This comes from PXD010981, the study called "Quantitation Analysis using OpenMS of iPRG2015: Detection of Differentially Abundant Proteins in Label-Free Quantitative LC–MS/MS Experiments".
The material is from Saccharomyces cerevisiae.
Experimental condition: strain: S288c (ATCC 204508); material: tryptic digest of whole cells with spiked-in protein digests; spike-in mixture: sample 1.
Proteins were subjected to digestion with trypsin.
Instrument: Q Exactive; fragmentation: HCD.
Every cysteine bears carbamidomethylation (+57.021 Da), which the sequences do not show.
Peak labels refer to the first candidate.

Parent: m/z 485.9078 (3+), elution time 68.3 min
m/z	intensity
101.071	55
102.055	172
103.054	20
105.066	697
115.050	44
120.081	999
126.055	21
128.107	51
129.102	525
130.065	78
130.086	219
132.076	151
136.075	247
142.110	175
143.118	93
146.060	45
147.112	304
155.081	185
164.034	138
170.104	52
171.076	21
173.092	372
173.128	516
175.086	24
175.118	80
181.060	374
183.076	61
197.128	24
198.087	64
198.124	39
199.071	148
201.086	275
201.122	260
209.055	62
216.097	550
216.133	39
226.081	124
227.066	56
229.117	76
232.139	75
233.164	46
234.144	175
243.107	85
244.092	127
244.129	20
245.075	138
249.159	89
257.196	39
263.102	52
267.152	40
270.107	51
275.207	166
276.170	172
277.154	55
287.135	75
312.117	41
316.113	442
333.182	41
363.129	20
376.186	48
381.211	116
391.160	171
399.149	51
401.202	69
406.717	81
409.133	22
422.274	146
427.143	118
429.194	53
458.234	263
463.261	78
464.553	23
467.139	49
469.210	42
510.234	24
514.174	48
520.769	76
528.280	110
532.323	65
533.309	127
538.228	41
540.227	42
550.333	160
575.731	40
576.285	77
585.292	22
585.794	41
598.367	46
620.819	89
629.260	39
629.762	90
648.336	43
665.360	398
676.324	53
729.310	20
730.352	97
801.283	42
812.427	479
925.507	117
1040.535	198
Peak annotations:
ion	m/z
y1 +K	147.112
y2 +K	275.207
y3 +F	422.274
y4 +Q	550.333
y5 +D	665.360
y5²⁺	333.182
y6 +F	812.427
y6²⁺	406.717
y7 +L	925.507
y7²⁺	463.261
y8 +D	1040.535
y8²⁺	520.769
y9²⁺ +E	585.292
y10²⁺ +A	620.819
b2 +SQ	216.097
b3 +A	287.135
y1-H2O	129.102
y1-NH3	130.086
y2-H2O	257.196
y4-H2O	532.323
y4-NH3	533.309
y5-NH3	648.336
y9-H2O²⁺	576.285
y11-NH3²⁺	676.324
b2-H2O	198.087
b2-NH3	199.071
b3-NH3	270.107
b4-NH3	399.149
b5-NH3	514.174
int. AED	316.113
int. DLF	376.186
int. FDQ	391.160
int. AEDL	429.194
int. FDQF	538.228
immonium Q	101.071
immonium E	102.055
immonium F	120.081
Peptide: SQAEDLFDQFKK
Probability correct: 99%
Modifications: none | Chemical formula: C65H98N16O22 | Explained intensity: 49% | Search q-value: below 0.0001 | Source protein: ADP-ribosylation factor GTPase-activating protein GLO3 (GLO3, P38682)